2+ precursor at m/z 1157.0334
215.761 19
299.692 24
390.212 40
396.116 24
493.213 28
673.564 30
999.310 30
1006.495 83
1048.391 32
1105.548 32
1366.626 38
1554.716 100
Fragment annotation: 390.212 (y(4)), 1006.495 (y(9)), 1105.548 (y(10)), 1366.626 (y(12)), 1554.716 (y(14))
Suggested sequence: VASEDSGLSTC[Carbamidomethyl]TVGLW[Dioxidation]IDAGSR, speculative
Neutral mass: 2312.052 Da

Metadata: Sample origin: Homo sapiens. Recorded for this sample: material: cell line lysate, R-catcher-enriched proteins; treatment: R-catcher pull-down (N-terminal arginylation binder); extract: whole-protein tryptic digest, high-pH RPLC fractionated; fraction: high-pH fraction 08. Digestion of the proteins employed trypsin. Acquisition details: instrument Q Exactive, fragmentation HCD.